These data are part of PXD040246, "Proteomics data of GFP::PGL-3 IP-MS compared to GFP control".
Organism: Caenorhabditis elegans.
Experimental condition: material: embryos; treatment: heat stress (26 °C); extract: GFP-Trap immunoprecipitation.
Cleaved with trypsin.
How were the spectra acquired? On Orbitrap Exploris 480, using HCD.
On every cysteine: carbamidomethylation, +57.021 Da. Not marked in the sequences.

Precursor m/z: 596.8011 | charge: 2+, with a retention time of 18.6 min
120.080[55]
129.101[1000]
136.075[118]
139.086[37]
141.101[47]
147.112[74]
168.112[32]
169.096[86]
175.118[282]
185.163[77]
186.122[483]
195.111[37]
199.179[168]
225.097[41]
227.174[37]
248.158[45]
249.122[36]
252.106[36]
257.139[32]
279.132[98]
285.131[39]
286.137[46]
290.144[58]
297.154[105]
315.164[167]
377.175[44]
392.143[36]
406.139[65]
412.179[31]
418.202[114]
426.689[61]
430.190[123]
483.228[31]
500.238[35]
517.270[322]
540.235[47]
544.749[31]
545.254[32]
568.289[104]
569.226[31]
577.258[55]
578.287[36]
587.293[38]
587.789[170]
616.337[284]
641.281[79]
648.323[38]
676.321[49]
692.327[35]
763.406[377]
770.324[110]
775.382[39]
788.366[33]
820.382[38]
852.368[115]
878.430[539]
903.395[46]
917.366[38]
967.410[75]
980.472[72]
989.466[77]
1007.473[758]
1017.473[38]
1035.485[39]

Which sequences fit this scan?
GKEDFVVQDR - almost certain, 99%

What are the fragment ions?
mz,ion
120.08,immonium F
168.11,b2-H2O
169.10,b2-NH3
175.12,y1
186.12,b2
290.14,y2
297.15,b3-H2O
315.16,b3
392.14,EDF internal
412.18,b4-H2O
418.20,y3
430.19,b4
500.24,y4-NH3
517.27,y4
568.29,y9^2
577.26,b5
587.79,precursor-H2O^2
616.34,y5
676.32,b6
763.41,y6
878.43,y7
989.47,y8-H2O
1007.47,y8

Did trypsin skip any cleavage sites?
1 skipped, after K2.